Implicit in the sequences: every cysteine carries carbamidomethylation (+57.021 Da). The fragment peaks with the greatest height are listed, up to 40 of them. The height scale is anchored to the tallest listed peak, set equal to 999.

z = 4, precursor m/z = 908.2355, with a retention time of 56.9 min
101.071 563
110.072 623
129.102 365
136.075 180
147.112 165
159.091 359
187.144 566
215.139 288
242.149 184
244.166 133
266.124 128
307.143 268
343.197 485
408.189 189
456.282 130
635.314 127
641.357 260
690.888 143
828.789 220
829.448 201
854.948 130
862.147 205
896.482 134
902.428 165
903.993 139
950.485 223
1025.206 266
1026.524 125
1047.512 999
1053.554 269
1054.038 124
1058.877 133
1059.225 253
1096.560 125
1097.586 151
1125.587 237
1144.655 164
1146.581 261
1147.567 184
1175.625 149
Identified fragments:
mz,ion
101.07,Q immonium
110.07,H immonium
129.10,y1-H2O
147.11,y1
187.14,a2
215.14,b2
242.15,internal LQ
266.12,internal QH
307.14,y2
343.20,b3
408.19,y3
456.28,b4
635.31,y5
641.36,b11^2
690.89,b12^2
828.79,b24^3
896.48,b17^2
903.99,precursor-NH3^4
1025.21,y29^3
1047.51,y9
1053.55,y20^2
1058.88,y30^3
1125.59,y22^2
1144.66,b10
1146.58,y10
Candidate: TLQLTPKPQHHVGSPGIISGLGHQVPESVNLTCK
Match confidence: 90%
Theoretical neutral mass: 3628.9148 Da | Share of listed intensity explained: 73% | Bond coverage: 15 of 33 | Protein match: Spermatogenesis-associated protein 31H1 (SPATA31H1, Q68DN1) | Residues: 375-408 | Protein's organism: Homo sapiens | Order not fixed by the main ion series: T1-L2, P6-H10, G13-S14, P15-I17, I18-Q24, P26-V29, N30-L31

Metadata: Material from Homo sapiens was analysed. Sample details: material: ejaculated spermatozoa. Enzyme used for proteolysis: trypsin. The fragmentation method was HCD.